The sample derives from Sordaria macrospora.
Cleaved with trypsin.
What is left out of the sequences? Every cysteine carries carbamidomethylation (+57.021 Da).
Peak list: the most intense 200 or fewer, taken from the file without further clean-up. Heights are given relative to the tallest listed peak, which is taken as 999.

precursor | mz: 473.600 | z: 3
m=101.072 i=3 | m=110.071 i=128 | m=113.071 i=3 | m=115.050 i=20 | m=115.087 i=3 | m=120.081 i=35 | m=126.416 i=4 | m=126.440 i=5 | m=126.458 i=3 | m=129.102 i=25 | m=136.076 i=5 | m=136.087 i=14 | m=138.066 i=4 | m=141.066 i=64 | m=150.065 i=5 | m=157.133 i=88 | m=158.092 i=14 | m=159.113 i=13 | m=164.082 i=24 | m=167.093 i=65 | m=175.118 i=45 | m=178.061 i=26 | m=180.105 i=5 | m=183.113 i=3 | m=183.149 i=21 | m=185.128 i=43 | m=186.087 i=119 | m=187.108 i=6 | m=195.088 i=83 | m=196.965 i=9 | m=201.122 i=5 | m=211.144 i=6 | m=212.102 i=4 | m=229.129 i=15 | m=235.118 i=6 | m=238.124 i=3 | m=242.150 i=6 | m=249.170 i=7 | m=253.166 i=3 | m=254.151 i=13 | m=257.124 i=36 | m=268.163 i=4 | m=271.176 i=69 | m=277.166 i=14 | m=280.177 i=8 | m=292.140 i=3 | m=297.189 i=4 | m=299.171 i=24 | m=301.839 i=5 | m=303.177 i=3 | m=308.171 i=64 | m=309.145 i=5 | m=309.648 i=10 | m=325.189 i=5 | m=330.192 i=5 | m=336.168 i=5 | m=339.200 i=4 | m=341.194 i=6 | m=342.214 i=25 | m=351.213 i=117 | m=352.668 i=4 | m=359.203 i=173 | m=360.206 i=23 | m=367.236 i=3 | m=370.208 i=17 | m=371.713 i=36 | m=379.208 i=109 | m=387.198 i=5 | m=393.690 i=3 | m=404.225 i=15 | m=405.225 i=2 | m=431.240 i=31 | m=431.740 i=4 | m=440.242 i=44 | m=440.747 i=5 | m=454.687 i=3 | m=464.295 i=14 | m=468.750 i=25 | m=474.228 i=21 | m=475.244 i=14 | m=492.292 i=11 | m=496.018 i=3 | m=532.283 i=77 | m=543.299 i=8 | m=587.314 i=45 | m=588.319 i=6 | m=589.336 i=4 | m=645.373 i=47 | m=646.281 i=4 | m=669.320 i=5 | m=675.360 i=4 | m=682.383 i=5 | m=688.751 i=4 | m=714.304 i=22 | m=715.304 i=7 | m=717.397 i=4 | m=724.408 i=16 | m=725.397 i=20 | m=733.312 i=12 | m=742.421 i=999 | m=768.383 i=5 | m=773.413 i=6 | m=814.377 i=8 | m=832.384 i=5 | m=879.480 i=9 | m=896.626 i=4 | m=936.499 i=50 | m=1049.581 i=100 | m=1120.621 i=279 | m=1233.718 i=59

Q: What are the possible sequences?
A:
  GGAIALGHPLGATGAR, firm, 99%

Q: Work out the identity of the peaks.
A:
- 110.071: imm. H
- 115.050: b2
- 157.133: int(AI-CO)
- 158.092: a3
- 167.093: int(GH-CO)
- 175.118: y1
- 183.149: int(PL-CO)
- 185.128: int(AI)
- 186.087: b3
- 195.088: int(GH)
- 211.144: int(PL)
- 229.129: y2-NH3
- 235.118: int(HP)
- 242.150: int(GAI)
- 268.163: int(PLG)
- 271.176: a4
- 292.140: int(GHP)
- 299.171: b4
- 303.177: y3
- 308.171: int(LGH)
- 339.200: int(PLGA)
- 342.214: a5
- 370.208: b5
- 371.713: y8²⁺
- 379.208: int(ALGH)
- 387.198: y4-NH3
- 404.225: y4
- 405.225: int(LGHP)
- 431.240: y9-H2O²⁺
- 431.740: y9-H2O²⁺ iso1
- 440.242: y9²⁺
- 440.747: y9²⁺ iso1
- 468.750: y10²⁺
- 532.283: y6
- 587.314: b14²⁺
- 645.373: y7
- 724.408: y8-H2O
- 725.397: y8-NH3
- 742.421: y8
- 879.480: y9
- 936.499: y10
- 1049.581: y11
- 1120.621: y12
- 1233.718: y13

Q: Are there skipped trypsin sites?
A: Missed sites: 0.

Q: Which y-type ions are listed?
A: y1, y3, y4, y6, y7, y8, y9, y10, y11, y12 and y13.

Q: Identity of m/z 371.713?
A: The signal at m/z 371.713 corresponds to y8²⁺, namely the last 8 residues (PLGATGAR), charge 2+.

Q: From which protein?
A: acetyl-CoA C-acyltransferase (SMACR_03278, A0A8S9A3N4), residues 368 to 383 (shared; other genes: 1).